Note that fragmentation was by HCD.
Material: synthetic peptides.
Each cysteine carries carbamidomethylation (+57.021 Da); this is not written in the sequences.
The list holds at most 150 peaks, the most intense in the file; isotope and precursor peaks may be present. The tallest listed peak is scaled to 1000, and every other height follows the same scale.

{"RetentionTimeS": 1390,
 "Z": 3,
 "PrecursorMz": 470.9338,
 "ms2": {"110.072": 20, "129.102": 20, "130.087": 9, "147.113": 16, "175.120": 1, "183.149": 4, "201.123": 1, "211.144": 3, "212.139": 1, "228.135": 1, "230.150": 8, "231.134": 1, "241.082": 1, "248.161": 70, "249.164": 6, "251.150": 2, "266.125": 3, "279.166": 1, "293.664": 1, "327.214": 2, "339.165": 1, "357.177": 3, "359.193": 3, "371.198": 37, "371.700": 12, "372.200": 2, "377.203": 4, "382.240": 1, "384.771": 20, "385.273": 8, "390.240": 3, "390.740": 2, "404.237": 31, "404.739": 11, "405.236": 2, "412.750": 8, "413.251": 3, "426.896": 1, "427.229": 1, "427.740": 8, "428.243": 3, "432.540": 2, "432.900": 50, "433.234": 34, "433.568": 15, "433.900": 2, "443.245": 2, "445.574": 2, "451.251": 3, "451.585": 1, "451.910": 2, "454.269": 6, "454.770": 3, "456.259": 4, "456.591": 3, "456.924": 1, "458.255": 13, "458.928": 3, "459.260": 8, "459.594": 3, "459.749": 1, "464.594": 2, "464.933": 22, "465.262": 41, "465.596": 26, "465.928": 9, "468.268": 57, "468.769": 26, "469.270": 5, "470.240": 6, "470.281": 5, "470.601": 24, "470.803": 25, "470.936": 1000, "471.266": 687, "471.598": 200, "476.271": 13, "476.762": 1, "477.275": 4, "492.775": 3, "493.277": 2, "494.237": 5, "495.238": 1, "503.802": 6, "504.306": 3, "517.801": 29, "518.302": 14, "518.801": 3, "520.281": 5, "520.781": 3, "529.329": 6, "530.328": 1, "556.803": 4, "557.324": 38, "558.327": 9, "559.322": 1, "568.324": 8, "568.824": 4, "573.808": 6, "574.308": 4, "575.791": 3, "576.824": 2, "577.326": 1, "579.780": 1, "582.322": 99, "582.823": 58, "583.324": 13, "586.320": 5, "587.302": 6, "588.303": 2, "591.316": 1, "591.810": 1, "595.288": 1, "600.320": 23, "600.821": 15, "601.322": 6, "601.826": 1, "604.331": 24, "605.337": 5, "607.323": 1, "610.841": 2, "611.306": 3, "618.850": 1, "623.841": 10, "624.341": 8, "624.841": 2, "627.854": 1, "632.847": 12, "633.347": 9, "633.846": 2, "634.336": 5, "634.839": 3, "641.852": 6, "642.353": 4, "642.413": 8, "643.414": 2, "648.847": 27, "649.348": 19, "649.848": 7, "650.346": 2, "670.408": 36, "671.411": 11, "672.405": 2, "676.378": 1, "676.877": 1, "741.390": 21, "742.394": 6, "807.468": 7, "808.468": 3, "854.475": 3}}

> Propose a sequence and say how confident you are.
RIGMVIHQVETK
Chance of being right: 99%
Competing matches: nothing close

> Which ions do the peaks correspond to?
470.936 (precursor+++) | 471.266 (precursor+++ isotope) | 471.598 (precursor+++ 2nd isotope) | 582.322 (b10++) | 248.161 (y2+) | 582.823 (b10++ isotope) | 468.268 (b8++) | 465.262 (precursor-NH3+++) | 557.324 (b5+) | 371.198 (y6++) | 670.408 (b6+) | 404.237 (b7++) | 517.801 (b9++) | 468.769 (b8++ isotope) | 465.596 (precursor-NH3+++ isotope) | 604.331 (y5+) | 464.933 (precursor-H2O+++) | 741.390 (y6+) | 110.072 (immonium H) | 129.102 (y1-H2O+) | 147.113 (y1+) | 518.302 (b9++ isotope) | 583.324 (b10++ 2nd isotope) | 476.271 (y4+) | 458.255 (b4+) | 632.847 (b11++) | 371.700 (y6++ isotope) | 404.739 (b7++ isotope) | 671.411 (b6+ isotope) | 623.841 (b11-H2O++) | 465.928 (precursor-NH3+++ 2nd isotope) | 558.327 (b5+ isotope) | 130.087 (y1-NH3+) | 633.347 (b11++ isotope) | 642.413 (a6+) | 427.740 (y7++) | 230.150 (y2-H2O+) | 624.341 (b11-H2O++ isotope) | 459.260 (b4+ isotope) | 807.468 (b7+) | 587.302 (y5-NH3+) | 742.394 (y6+ isotope) | 573.808 (b10-NH3++) | 249.164 (y2+ isotope) | 529.329 (a5+) | 605.337 (y5+ isotope) | 586.320 (y5-H2O+) | 469.270 (b8++ 2nd isotope) | 494.237 (internal HQVE) | 477.275 (y4+ isotope) | 574.308 (b10-NH3++ isotope) | 377.203 (y3+) | 518.801 (b9++ 2nd isotope) | 359.193 (y3-H2O+) | 428.243 (y7++ isotope) | 357.177 (internal QVE) | 854.475 (y7+) | 808.468 (b7+ isotope) | 266.125 (internal HQ) | 633.846 (b11++ 2nd isotope) | 327.214 (b3+) | 643.414 (a6+ isotope) | 624.841 (b11-H2O++ 2nd isotope) | 251.150 (internal IH) | 405.236 (b7++ 2nd isotope) | 372.200 (y6++ 2nd isotope) | 588.303 (y5-NH3+ isotope) | 228.135 (internal QV) | 293.664 (y5-H2O++) | 231.134 (y2-NH3+) | 339.165 (internal QVE-H2O) | 459.749 (b8-NH3++) | 279.166 (b5++) | 495.238 (internal HQVE isotope) | 627.854 (y11++) | 530.328 (a5+ isotope)

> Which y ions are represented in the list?
y1, y2, y3, y4, y5, y6, y7 and y11.

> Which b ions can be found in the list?
b3, b4, b5, b6, b7, b8, b9, b10 and b11.

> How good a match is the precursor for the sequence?
That is an error of -1.2 ppm, since the calculated m/z is 470.9344.

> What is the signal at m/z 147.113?
Peak at m/z 147.113, assigned y1+: the last residue (K), charge 1+.